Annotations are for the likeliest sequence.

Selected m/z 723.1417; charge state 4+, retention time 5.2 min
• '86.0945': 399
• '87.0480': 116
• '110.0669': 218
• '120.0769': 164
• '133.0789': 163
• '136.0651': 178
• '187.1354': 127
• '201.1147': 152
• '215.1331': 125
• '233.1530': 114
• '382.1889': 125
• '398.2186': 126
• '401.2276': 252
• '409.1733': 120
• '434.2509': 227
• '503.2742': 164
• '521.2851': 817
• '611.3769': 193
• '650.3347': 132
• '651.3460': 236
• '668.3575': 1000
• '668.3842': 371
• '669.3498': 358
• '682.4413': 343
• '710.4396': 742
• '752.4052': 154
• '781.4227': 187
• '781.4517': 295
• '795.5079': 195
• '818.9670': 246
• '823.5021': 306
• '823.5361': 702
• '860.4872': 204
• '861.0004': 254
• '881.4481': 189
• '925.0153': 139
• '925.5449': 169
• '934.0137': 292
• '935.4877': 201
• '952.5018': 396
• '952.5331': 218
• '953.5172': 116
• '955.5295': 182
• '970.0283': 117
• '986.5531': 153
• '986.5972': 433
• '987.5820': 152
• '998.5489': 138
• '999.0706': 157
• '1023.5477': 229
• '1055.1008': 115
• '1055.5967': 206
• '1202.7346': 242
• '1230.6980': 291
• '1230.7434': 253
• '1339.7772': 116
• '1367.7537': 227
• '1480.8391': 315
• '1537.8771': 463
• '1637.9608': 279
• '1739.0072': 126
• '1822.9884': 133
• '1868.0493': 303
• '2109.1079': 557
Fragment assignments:
  86.0945 imm L/I
  398.2186 int. FHL
  401.2276 b3+
  434.2509 y4+
  503.2742 y5-H2O+
  521.2851 y5+
  611.3769 b5+
  650.3347 y6-H2O+
  651.3460 y6-NH3+
  668.3575 y6+
  682.4413 a6+
  710.4396 b6+
  781.4517 y7+
  818.9670 b14++
  823.5361 b7+
  860.4872 b15-H2O++
  861.0004 b15-NH3++
  925.0153 b16-H2O++
  934.0137 b16++
  935.4877 y9-NH3+
  952.5018 y9+
  986.5972 b8+
  1023.5477 y10+
  1230.6980 b10+
  1367.7537 b11+
  1480.8391 b12+
  1537.8771 b13+
  2109.1079 b19+
Suggested sequence: MLRPLVIYPFHLGVTEAGNLFSSSIK (prob. 0.99)
Theoretical neutral mass: 2888.5623 Da; Share of listed intensity explained: 60%; Bond coverage: 16 of 25; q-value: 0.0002; Precursor neutral mass: 2888.538 Da; Residues whose order the peaks leave open: M1-R3, P4-L5, P9-F10, T15-E16, G18-N19, S23-K26

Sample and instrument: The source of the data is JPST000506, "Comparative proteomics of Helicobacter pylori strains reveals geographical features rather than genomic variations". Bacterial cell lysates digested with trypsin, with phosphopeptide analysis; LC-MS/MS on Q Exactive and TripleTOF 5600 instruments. The sample: organism: Helicobacter pylori. Protein cleavage by trypsin.